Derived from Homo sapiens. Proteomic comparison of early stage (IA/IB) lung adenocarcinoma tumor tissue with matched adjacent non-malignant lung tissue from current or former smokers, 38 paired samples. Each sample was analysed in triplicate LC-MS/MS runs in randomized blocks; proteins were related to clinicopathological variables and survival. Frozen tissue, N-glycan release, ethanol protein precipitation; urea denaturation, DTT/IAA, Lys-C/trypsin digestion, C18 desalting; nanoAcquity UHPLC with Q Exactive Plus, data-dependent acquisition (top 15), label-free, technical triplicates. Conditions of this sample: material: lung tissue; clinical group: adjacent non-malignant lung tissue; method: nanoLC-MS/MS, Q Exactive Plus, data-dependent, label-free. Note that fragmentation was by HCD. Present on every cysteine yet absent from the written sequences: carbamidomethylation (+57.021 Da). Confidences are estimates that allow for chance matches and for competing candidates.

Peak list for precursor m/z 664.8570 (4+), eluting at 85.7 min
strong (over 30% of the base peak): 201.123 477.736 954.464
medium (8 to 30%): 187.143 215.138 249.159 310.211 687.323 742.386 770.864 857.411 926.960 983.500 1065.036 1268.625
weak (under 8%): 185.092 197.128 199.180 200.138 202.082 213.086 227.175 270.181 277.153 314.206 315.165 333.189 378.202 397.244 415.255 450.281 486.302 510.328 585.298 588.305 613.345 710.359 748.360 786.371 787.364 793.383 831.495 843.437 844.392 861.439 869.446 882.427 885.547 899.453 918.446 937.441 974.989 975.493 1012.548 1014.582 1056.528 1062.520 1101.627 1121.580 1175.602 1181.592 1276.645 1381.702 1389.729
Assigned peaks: 450.281 -> y3 +FKR, 613.345 -> y4 +Y, 742.386 -> y5 +E, 857.411 -> y6 +D, 954.464 -> y7 +P, 477.736 -> y7^2, 1181.592 -> y9 +NI, 1268.625 -> y10 +S, 1381.702 -> y11 +I, 869.446 -> y14^2 +NNK, 926.960 -> y15^2 +D, 983.500 -> y16^2 +L, 1065.036 -> y17^2 +Y, 710.359 -> y17^3, 1121.580 -> y18^2 +L, 201.123 -> b2 +SL, 314.206 -> b3 +L, 415.255 -> b4 +T, 937.441 -> y7-NH3, 918.446 -> y15-NH3^2, 974.989 -> y16-NH3^2, 1056.528 -> y17-NH3^2, 397.244 -> b4-H2O, 510.328 -> b5-H2O, 185.092 -> int PD-CO, 187.143 -> int LT-CO, 197.128 -> int LT-H2O, 199.180 -> int LL-CO, 202.082 -> int SN, 213.086 -> int PD, 215.138 -> int LT, 227.175 -> int LL, 249.159 -> int LY-CO, 277.153 -> int LY, 315.165 -> int ISN, 378.202 -> int TLY, 975.493 -> y16-NH3^2 iso1
Candidate sequences:
* SLLTLYLDNNKISNIPDEYFKR (confident)
Mass error: +3.0 ppm | Organism: Homo sapiens | Residues whose order the peaks leave open: S1-L2, N9-K11, N14-I15, F20-R22